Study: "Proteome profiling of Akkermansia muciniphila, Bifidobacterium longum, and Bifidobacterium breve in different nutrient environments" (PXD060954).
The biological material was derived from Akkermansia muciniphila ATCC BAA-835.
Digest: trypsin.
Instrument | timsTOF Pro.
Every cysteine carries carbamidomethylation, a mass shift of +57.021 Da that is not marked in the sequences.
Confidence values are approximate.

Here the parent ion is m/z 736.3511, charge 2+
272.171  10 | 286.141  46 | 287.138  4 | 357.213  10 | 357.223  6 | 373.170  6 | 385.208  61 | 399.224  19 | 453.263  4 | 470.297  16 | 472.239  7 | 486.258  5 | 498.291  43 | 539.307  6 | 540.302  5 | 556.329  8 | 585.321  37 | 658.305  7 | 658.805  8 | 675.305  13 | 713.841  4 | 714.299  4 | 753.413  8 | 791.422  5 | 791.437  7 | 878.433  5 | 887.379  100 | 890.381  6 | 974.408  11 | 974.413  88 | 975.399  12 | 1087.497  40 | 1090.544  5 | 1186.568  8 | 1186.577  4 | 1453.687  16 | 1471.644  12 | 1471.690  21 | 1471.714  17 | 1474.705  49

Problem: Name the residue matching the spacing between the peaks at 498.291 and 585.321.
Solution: The distance between the peaks is 87.030, which fits the residue mass of serine (S), 87.032.

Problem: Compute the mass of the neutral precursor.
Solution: In daltons, 1470.688, from (m/z − 1.00728) × 2.

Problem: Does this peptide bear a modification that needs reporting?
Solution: No reportable modification.

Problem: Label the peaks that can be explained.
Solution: 272.171 y2, 286.141 b3, 357.213 a4, 385.208 b4, 470.297 a5, 498.291 b5, 585.321 b6, 658.305 y11(2+), 658.805 y11(2+) 13C, 675.305 y5, 887.379 y7, 974.413 y8, 1087.497 y9, 1186.568 y10, 1471.690 p

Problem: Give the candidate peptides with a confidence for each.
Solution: GVEVLSPDCGWPR [near certain, 99%]

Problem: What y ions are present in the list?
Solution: y2, y5, y7, y8, y9, y10 and y11.

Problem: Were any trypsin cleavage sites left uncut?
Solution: No missed sites.